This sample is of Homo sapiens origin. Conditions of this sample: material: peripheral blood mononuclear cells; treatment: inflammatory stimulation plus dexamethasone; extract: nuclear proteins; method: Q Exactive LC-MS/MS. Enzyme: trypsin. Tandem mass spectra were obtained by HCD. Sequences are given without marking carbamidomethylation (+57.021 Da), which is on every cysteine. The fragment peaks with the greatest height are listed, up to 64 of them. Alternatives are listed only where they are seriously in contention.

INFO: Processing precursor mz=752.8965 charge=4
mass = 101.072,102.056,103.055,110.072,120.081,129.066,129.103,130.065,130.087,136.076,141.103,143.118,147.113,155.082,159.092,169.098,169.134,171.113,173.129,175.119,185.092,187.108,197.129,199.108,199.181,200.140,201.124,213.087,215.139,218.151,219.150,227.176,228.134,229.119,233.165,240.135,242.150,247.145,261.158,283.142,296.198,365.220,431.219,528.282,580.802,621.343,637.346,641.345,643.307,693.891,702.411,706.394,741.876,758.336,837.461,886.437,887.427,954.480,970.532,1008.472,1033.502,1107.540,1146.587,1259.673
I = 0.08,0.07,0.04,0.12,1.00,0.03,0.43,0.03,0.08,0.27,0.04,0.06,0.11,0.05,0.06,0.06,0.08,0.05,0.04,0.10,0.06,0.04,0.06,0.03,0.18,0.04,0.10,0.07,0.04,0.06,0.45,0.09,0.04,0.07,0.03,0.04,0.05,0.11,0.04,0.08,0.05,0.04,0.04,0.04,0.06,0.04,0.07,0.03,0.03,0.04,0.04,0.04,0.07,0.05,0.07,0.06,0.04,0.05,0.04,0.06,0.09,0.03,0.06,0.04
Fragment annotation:
147.113 y1 +K
218.151 y2 +A
365.220 y3 +F
528.282 y4 +Y
643.307 y5 +D
758.336 y6 +D
886.437 y7 +K
1033.502 y8 +F
1146.587 y9 +L
1259.673 y10 +I
247.145 b2 +FV
129.103 y1-H2O
130.087 y1-NH3
200.140 y2-H2O
201.124 y2-NH3
219.150 a2
155.082 int PG
171.113 int TP-CO
199.108 int TP
199.181 int LL-CO
227.176 int LL
229.119 int VE
283.142 int PGQ
101.072 Imm-Q
102.056 Imm-E
120.081 Imm-F
136.076 Imm-Y
Likeliest peptide: FVETPGQKYKETDLLILFKDDYFAK
Confidence: highly likely
Modifications: none
Elemental formula: C143H214N30O41
Calculated mass: 3007.5583 Da
Explained intensity: 66%
Bond coverage: 11 of 24
Organism: Homo sapiens
Neutral mass: 3007.557 Da
Stretches of unproven order: F1-V2, E3-L15